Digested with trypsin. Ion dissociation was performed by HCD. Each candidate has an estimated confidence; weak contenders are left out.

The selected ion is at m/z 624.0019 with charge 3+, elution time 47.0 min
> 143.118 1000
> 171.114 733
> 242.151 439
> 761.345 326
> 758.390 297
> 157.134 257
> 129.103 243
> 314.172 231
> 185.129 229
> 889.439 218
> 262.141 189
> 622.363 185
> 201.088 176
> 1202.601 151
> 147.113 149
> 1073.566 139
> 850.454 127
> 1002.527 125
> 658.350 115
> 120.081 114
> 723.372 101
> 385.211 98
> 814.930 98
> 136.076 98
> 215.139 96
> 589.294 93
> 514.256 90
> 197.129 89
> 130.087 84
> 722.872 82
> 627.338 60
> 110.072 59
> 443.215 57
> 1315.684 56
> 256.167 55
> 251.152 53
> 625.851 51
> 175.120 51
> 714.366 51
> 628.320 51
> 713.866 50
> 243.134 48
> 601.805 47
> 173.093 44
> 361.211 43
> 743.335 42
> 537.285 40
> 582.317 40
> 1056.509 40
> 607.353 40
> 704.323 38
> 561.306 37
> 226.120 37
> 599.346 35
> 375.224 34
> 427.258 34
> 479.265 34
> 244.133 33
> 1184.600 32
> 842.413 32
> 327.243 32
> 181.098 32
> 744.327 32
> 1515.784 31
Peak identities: 147.113 = y1 +K | 262.141 = y2 +D | 361.211 = y3 +V | 589.294 = y5 +NN | 704.323 = y6 +D | 761.345 = y7 +G | 889.439 = y8 +K | 1002.527 = y9 +L | 1073.566 = y10 +A | 537.285 = y10++ | 1202.601 = y11 +E | 601.805 = y11++ | 1315.684 = y12 +I | 658.350 = y12++ | 722.872 = y13++ +E | 1515.784 = y14 +A | 758.390 = y14++ | 814.930 = y15++ +L | 850.454 = y16++ +A | 171.114 = b2 +GL | 242.151 = b3 +A | 129.103 = y1-H2O | 130.087 = y1-NH3 | 244.133 = y2-H2O | 743.335 = y7-H2O | 1184.600 = y11-H2O | 713.866 = y13-H2O++ | 143.118 = a2 | 157.134 = internal LA-CO | 173.093 = internal AE-CO | 185.129 = internal LA | 201.088 = internal AE | 215.139 = internal EI-CO | 243.134 = internal EI | 256.167 = internal ALA | 314.172 = internal LAE | 385.211 = internal ALAE | 427.258 = internal LAEI | 443.215 = internal AEIE | 714.366 = y13-H2O++ 13C | 723.372 = y13++ 13C
Putative peptide: GLALAEIEALKGDNNVDK
ID confidence: 99%
Runners-up: nothing close
Mods: none
Formula: C80H136N22O29
Precursor neutral mass: 1868.984 Da
Order not shown by the fragments: G1-L2